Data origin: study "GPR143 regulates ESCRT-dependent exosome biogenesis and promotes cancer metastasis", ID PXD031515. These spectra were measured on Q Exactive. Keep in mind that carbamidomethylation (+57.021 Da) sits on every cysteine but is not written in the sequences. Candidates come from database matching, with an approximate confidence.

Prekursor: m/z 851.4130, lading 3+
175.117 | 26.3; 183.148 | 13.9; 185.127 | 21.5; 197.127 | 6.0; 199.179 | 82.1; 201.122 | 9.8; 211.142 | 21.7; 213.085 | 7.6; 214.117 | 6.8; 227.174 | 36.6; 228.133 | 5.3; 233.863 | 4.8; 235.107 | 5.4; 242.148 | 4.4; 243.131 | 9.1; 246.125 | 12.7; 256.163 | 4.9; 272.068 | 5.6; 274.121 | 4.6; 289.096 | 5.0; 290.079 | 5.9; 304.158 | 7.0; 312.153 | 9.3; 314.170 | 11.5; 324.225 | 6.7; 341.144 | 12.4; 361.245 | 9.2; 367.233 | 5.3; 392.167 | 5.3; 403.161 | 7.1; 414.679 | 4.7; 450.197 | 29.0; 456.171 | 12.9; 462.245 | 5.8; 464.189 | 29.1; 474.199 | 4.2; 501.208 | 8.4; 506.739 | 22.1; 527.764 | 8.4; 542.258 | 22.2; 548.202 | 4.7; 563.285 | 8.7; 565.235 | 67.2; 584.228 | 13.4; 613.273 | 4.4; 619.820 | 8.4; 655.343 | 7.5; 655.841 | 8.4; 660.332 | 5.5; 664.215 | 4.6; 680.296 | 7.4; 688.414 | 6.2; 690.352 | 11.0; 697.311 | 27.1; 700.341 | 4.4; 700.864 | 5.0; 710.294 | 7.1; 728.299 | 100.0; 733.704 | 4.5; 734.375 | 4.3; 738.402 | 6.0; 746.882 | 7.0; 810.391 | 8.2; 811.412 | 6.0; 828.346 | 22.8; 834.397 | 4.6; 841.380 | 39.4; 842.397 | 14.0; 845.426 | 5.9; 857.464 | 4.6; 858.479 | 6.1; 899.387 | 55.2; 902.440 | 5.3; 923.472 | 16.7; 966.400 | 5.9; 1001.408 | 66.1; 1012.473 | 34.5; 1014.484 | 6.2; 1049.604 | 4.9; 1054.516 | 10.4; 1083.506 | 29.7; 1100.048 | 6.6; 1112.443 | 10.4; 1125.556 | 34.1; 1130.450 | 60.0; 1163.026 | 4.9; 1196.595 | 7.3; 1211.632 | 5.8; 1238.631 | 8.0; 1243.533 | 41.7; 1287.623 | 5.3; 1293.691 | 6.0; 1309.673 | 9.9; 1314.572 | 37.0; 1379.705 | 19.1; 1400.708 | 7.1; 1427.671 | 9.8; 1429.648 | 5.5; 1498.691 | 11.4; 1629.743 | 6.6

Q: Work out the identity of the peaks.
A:
- y1 +R, 175.12
- y2 +E, 304.16
- y3 +C, 464.19
- y4 +T, 565.24
- y5 +Y, 728.30
- y6 +I, 841.38
- y7 +C, 1001.41
- y7(2+), 501.21
- y8 +E, 1130.45
- y9 +L, 1243.53
- y10 +A, 1314.57
- y12 +AI, 1498.69
- y13 +M, 1629.74
- b2 +II, 227.17
- b3 +P, 324.23
- b7, 810.39
- b8 +L, 923.47
- b9 +M, 1054.52
- b10 +A, 1125.56
- b11 +I, 1238.63
- b12 +A, 1309.67
- y8-H2O, 1112.44
- a2, 199.18
- int(IP-CO), 183.15
- int(AI), 185.13
- int(IP), 211.14
- int(PD), 213.09
- int(QL), 242.15
- int(LE), 243.13
- int(CI-CO), 246.13
- int(AIA), 256.16
- int(EC-H2O), 272.07
- int(CI), 274.12
- int(EC), 290.08
- int(ALE), 314.17
- int(PDQ), 341.14
- int(LEC), 403.16
- int(PDQD), 456.17
- int(ALEC), 474.20
- int(PDQDQ), 584.23
- int(PDQDQL), 697.31
- y6 iso1, 842.40

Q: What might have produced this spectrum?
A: IIPDQDQLMAIALECIYTCER (confidence 0.99)

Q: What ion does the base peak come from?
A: The ion observed at m/z 728.299 is y5. It represents the last 5 residues (YTCER), charge 1+.

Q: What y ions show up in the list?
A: y1, y2, y3, y4, y5, y6, y7, y8, y9, y10, y12 and y13.

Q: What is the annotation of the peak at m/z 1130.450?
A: Identity of m/z 1130.450: y8 - the last 8 residues (ECIYTCER), charge 1+.

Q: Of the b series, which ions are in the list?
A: b2, b3, b7, b8, b9, b10, b11 and b12.